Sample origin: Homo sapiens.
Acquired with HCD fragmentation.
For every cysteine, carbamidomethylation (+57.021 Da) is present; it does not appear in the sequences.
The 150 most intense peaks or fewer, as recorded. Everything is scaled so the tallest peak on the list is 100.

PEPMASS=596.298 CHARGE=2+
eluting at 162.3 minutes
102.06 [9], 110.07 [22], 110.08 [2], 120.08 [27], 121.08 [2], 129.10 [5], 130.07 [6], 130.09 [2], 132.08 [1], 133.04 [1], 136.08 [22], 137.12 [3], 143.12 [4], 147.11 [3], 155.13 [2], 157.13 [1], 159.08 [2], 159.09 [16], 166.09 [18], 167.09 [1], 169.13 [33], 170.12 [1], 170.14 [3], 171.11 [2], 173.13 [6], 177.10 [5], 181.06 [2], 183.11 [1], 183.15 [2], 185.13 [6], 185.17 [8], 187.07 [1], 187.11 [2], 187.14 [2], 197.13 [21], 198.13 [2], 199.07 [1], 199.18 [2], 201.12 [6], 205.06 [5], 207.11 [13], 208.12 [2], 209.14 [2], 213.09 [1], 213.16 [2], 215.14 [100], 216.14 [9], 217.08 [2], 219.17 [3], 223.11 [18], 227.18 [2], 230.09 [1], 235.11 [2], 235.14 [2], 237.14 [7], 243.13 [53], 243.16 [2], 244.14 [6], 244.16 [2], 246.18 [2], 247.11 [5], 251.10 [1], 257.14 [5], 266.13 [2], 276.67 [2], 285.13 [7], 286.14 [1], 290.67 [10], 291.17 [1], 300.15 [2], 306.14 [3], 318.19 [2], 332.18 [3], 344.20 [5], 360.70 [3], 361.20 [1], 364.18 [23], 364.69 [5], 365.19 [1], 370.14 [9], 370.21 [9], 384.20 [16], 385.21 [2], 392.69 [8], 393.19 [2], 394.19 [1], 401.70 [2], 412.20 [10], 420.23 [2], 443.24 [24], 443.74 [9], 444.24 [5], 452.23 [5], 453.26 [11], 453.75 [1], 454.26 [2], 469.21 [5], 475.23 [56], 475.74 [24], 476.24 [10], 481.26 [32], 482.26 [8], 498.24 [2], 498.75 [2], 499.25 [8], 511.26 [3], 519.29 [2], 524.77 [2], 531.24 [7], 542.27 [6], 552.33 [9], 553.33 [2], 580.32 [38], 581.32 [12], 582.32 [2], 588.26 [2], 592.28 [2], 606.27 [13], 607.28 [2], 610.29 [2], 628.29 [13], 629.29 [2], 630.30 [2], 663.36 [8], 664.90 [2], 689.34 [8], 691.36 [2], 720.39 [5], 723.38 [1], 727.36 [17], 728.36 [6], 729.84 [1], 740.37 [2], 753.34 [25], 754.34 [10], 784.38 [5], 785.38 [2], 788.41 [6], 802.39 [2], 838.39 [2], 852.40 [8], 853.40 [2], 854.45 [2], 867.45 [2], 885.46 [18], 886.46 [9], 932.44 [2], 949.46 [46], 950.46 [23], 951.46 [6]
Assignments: E immonium (102.06), H immonium (110.07), F immonium (120.08), F immonium M+1 (121.08), y1 (166.09), y1 M+1 (167.09), int(PV-CO) (169.13), int(PV-CO) M+1 (170.14), int(PV) (197.13), int(PV) M+1 (198.13), int(M(+15.99)G) (205.06), int(HV-CO) (209.14), a2 (215.14), a2 M+1 (216.14), y2 (223.11), int(HV) (237.14), b2 (243.13), b2 M+1 (244.14), int(VM(+15.99)) (247.11), int(FH-CO) (257.14), int(FH) (285.13), int(FH) M+1 (286.14), y3-CH4SO (306.14), int(PVF) (344.20), y3 (370.14), int(VFH) (384.20), int(VFH) M+1 (385.21), y8-CH4SO++ (443.24), y8-CH4SO++ M+1 (443.74), y8-CH4SO++ M+2 (444.24), y4 (469.21), y8++ (475.23), y8++ M+1 (475.74), y8++ M+2 (476.24), int(PVFH) (481.26), int(PVFH) M+1 (482.26), int(FHVM(+15.99)) (531.24), y5-CH4SO (542.27), int(PVFHV) (580.32), int(PVFHV) M+1 (581.32), y5 (606.27), y6-CH4SO (689.34), b6 (723.38), int(PVFHVM(+15.99)) (727.36), int(PVFHVM(+15.99)) M+1 (728.36), y6 (753.34), y6 M+1 (754.34), y7-CH4SO (788.41), y7 (852.40), y7 M+1 (853.40), y8-CH4SO (885.46), y8-CH4SO M+1 (886.46), y8 (949.46), y8 M+1 (950.46)
Call: IEPVFHVM(+15.99)GF - very strong
PTMs: oxidation on M8
Theoretical neutral mass: 1190.5794 Da
Residues the ladder does not order: I1-E2